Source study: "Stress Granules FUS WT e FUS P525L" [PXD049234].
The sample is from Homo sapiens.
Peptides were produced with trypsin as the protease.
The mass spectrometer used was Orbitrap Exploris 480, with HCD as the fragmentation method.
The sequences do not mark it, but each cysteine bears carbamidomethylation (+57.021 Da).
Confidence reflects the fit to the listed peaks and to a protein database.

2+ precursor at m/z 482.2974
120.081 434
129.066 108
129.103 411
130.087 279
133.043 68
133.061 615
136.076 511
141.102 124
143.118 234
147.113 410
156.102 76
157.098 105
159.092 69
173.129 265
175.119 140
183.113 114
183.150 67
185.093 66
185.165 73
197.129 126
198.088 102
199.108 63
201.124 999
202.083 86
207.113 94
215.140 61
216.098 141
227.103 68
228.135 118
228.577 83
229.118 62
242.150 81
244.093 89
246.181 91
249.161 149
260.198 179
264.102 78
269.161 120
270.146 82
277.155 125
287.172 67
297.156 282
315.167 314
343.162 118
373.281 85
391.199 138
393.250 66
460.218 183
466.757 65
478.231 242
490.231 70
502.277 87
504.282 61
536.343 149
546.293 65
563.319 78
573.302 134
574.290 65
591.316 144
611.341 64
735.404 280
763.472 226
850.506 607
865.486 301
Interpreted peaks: 147.113 (y1); 260.198 (y2); 373.281 (y3); 536.343 (y4); 763.472 (y6); 850.506 (y7); 201.124 (b2); 315.167 (b3); 591.316 (b5); 129.103 (y1-18); 130.087 (y1-17); 183.113 (b2-18); 297.156 (b3-18); 573.302 (b5-18); 574.290 (b5-17); 173.129 (a2); 287.172 (a3); 563.319 (a5); 202.083 (int(SN)); 228.135 (int(NI)); 249.161 (int(IY-28)); 277.155 (int(IY)); 391.199 (int(NIY)); 478.231 (int(SNIY)); 504.282 (int(NIYL)); 136.076 (Y immonium)
Sequence: ISNIYLIK
Probability: 99%
Molecular formula: C46H78N10O12; Theoretical neutral mass: 962.5801 Da; Error: +0.2 ppm; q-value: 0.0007; Source protein: Procollagen-lysine,2-oxoglutarate 5-dioxygenase 1 (PLOD1, Q02809); Location: 451-458; Organism: Homo sapiens; Cleavage: one end was not made by the enzyme; Order not shown by the fragments: none